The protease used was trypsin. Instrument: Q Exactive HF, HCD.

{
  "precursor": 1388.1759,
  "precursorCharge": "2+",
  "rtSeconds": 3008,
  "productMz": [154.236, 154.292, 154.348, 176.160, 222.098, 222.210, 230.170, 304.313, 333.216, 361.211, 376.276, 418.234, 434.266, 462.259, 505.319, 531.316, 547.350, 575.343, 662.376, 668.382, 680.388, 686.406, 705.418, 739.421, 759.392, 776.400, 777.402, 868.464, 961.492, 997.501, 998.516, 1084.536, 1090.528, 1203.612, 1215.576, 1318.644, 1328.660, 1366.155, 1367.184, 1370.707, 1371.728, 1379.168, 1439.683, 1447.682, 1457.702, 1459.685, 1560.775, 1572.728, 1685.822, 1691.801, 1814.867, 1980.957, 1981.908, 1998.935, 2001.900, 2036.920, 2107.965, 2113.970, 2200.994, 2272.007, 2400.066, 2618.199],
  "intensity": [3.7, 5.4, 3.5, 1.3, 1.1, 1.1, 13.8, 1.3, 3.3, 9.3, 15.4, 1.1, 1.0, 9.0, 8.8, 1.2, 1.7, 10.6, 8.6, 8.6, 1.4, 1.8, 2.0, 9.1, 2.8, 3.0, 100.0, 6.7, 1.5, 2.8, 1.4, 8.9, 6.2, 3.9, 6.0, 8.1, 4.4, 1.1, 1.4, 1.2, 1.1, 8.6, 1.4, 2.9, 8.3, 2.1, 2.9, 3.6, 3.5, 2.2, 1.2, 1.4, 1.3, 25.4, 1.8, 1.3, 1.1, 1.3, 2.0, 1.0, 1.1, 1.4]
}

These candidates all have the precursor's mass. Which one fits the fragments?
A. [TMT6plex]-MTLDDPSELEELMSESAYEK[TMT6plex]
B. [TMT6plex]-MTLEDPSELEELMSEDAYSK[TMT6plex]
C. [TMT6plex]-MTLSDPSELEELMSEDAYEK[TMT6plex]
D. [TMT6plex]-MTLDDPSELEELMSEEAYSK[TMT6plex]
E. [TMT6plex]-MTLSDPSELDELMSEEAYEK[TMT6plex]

Choice E, [TMT6plex]-MTLSDPSELDELMSEEAYEK[TMT6plex]. Ion types: b and y; matched: 11 for A, 6 for B, 21 for C, 6 for D and 31 for E.

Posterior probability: 99%
Annotated peaks: 376.276 = y_1, 505.319 = y_2, 668.382 = y_3, 739.421 = y_4, 868.464 = y_5, 997.501 = y_6, 1084.536 = y_7, 1215.576 = y_8, 1328.660 = y_9, 1457.702 = y_10, 1572.728 = y_11, 1685.822 = y_12, 1814.867 = y_13, 1998.935 = y_15, 2113.970 = y_16, 2200.994 = y_17, 361.211 = b_1, 462.259 = b_2, 575.343 = b_3, 662.376 = b_4, 777.402 = b_5, 961.492 = b_7, 1090.528 = b_8, 1203.612 = b_9, 1318.644 = b_10, 1447.682 = b_11, 1560.775 = b_12, 1691.801 = b_13, 2036.920 = b_16, 2107.965 = b_17, 2400.066 = b_19, 1439.683 = y_10-H2O, 1981.908 = y_15-NH3, 759.392 = b_5-H2O, 333.216 = a_1, 434.266 = a_2, 547.350 = a_3, 1379.168 = precursor-H2O^2+, 230.170 = whole tag